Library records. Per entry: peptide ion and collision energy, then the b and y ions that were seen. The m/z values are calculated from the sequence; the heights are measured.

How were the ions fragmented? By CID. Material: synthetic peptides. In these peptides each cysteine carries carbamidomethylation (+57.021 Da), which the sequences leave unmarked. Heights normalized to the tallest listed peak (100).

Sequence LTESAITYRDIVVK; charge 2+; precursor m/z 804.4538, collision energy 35
<peaks>
- 246.181 <18> [y2]
- 344.182 <4> [b3]
- 345.250 <10> [y3]
- 431.214 <4> [b4]
- 446.766 <5> [y7^2+]
- 458.334 <45> [y4]
- 497.290 <4> [y8^2+]
- 502.251 <8> [b5]
- 518.277 <4> [b9^2+]
- 553.832 <5> [y9^2+]
- 573.361 <9> [y5]
- 575.791 <10> [b10^2+]
- 589.351 <6> [y10^2+]
- 615.335 <5> [b6]
- 632.333 <32> [b11^2+]
- 681.867 <10> [b12^2+]
- 697.388 <33> [y12^2+]
- 716.383 <9> [b7]
- 729.462 <24> [y6]
- 731.401 <14> [b13^2+]
- 747.912 <18> [y13^2+]
- 879.446 <3> [b8]
- 892.525 <22> [y7]
- 993.573 <64> [y8]
- 1035.547 <13> [b9]
- 1106.657 <38> [y9]
- 1150.574 <87> [b10]
- 1177.694 <12> [y10]
- 1263.658 <47> [b11]
- 1264.726 <35> [y11]
- 1362.726 <100> [b12]
- 1393.769 <5> [y12]
- 1461.795 <62> [b13]
</peaks>

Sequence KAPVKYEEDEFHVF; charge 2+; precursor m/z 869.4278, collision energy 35
<peaks>
- 396.261 <2> [b4]
- 402.214 <3> [y3]
- 524.355 <3> [b5]
- 549.282 <3> [y4]
- 671.801 <3> [y10^2+]
- 678.325 <7> [y5]
- 687.419 <14> [b6]
- 737.354 <48> [b12^2+]
- 769.862 <36> [y12^2+]
- 786.888 <100> [b13^2+]
- 793.352 <3> [y6]
- 805.380 <11> [y13^2+]
- 816.461 <3> [b7]
- 922.394 <3> [y7]
- 945.504 <3> [b8]
- 1051.437 <5> [y8]
- 1060.531 <10> [b9]
- 1189.573 <8> [b10]
- 1214.500 <11> [y9]
- 1336.642 <9> [b11]
- 1342.595 <4> [y10]
- 1538.716 <3> [y12]
</peaks>

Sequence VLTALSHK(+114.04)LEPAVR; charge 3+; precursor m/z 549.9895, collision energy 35
<peaks>
- 175.119 <2> [y1]
- 213.160 <10> [b2]
- 221.642 <4> [y4^2+]
- 286.164 <1> [y5^2+]
- 314.207 <3> [b3]
- 342.706 <2> [y6^2+]
- 345.224 <2> [y3]
- 385.245 <3> [b4]
- 442.277 <43> [y4]
- 463.775 <5> [y7^2+]
- 482.782 <3> [b8^2+]
- 498.329 <5> [b5]
- 532.304 <8> [y8^2+]
- 539.324 <11> [b9^2+]
- 571.320 <12> [y5]
- 575.820 <15> [y9^2+]
- 585.361 <5> [b6]
- 603.846 <47> [b10^2+]
- 632.362 <22> [y10^2+]
- 652.372 <3> [b11^2+]
- 667.881 <24> [y11^2+]
- 684.404 <6> [y6]
- 687.891 <3> [b12^2+]
- 718.404 <100> [y12^2+]
- 722.420 <2> [b7]
- 737.425 <3> [b13^2+]
- 774.946 <8> [y13^2+]
- 1206.684 <1> [b10]
</peaks>

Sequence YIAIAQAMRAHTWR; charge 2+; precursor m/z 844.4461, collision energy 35
<peaks>
- 277.155 <23> [b2]
- 348.192 <42> [b3]
- 361.198 <11> [y2]
- 461.276 <10> [b4]
- 462.246 <14> [y3]
- 479.245 <4> [y7^2+]
- 514.764 <5> [y8^2+]
- 532.313 <8> [b5]
- 545.297 <5> [b10^2+]
- 578.793 <6> [y9^2+]
- 599.305 <33> [y4]
- 614.312 <8> [y10^2+]
- 660.372 <7> [b6]
- 664.351 <12> [b12^2+]
- 670.342 <61> [y5]
- 706.372 <18> [y12^2+]
- 731.409 <14> [b7]
- 757.390 <20> [b13^2+]
- 762.914 <6> [y13^2+]
- 826.443 <100> [y6]
- 862.449 <4> [b8]
- 957.484 <4> [y7]
- 1018.550 <31> [b9]
- 1028.521 <6> [y8]
- 1089.587 <21> [b10]
- 1156.579 <8> [y9]
- 1226.646 <32> [b11]
- 1227.616 <24> [y10]
- 1327.694 <6> [b12]
- 1340.700 <2> [y11]
- 1411.738 <2> [y12]
- 1513.773 <43> [b13]
</peaks>

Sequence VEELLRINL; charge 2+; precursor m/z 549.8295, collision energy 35
<peaks>
- 229.118 <32> [b2]
- 246.145 <14> [y2]
- 358.161 <16> [b3]
- 359.229 <18> [y3]
- 370.719 <2> [b6^2+]
- 371.253 <1> [y6^2+]
- 427.261 <8> [b7^2+]
- 435.774 <4> [y7^2+]
- 471.245 <28> [b4]
- 484.282 <100> [b8^2+]
- 500.295 <8> [y8^2+]
- 515.330 <52> [y4]
- 584.329 <22> [b5]
- 628.414 <41> [y5]
- 740.430 <34> [b6]
- 741.498 <43> [y6]
- 853.514 <55> [b7]
- 870.541 <75> [y7]
- 967.557 <6> [b8]
- 999.583 <3> [y8]
</peaks>

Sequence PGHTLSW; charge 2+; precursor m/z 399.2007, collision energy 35
<peaks>
- 155.081 <2> [b2]
- 197.098 <2> [b4^2+]
- 205.097 <54> [y1]
- 292.140 <100> [b3]
- 297.156 <10> [b6^2+]
- 322.164 <8> [y5^2+]
- 350.674 <2> [y6^2+]
- 393.188 <66> [b4]
- 405.213 <2> [y3]
- 506.272 <47> [b5]
- 593.304 <66> [b6]
- 700.341 <1> [y6]
</peaks>

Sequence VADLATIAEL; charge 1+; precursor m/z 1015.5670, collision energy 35
<peaks>
- 399.224 <3> [b4]
- 470.261 <6> [b5]
- 546.313 <9> [y5]
- 571.309 <12> [b6]
- 617.350 <3> [y6]
- 684.393 <47> [b7]
- 730.435 <2> [y7]
- 755.430 <41> [b8]
- 845.461 <2> [y8]
- 884.472 <100> [b9]
- 916.499 <3> [y9]
</peaks>

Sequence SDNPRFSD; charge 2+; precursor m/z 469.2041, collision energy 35
<peaks>
- 134.045 <2> [y1]
- 203.066 <28> [b2]
- 221.077 <7> [y2]
- 311.153 <3> [y5^2+]
- 317.109 <9> [b3]
- 359.169 <8> [b6^2+]
- 368.145 <58> [y3]
- 402.685 <25> [b7^2+]
- 414.162 <2> [b4]
- 425.688 <4> [y7^2+]
- 524.246 <5> [y4]
- 570.263 <8> [b5]
- 621.299 <100> [y5]
- 717.331 <11> [b6]
- 735.342 <65> [y6]
- 804.363 <12> [b7]
- 850.369 <1> [y7]
</peaks>

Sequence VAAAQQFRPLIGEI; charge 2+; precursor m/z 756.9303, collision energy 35
<peaks>
- 242.150 <1> [b3]
- 313.187 <3> [b4]
- 318.166 <6> [y3]
- 399.248 <2> [y7^2+]
- 431.250 <7> [y4]
- 436.741 <1> [b8^2+]
- 441.246 <5> [b5]
- 485.267 <2> [b9^2+]
- 536.811 <2> [y9^2+]
- 541.809 <20> [b10^2+]
- 544.334 <2> [y5]
- 569.304 <11> [b6]
- 598.351 <38> [b11^2+]
- 600.840 <4> [y10^2+]
- 626.862 <15> [b12^2+]
- 636.359 <6> [y11^2+]
- 641.387 <85> [y6]
- 671.878 <7> [y12^2+]
- 691.383 <82> [b13^2+]
- 707.396 <6> [y13^2+]
- 716.373 <25> [b7]
- 797.488 <37> [y7]
- 872.474 <100> [b8]
- 944.556 <29> [y8]
- 969.526 <2> [b9]
- 1072.615 <17> [y9]
- 1082.611 <22> [b10]
- 1195.695 <38> [b11]
- 1200.674 <8> [y10]
- 1252.716 <8> [b12]
- 1271.711 <3> [y11]
- 1342.748 <1> [y12]
</peaks>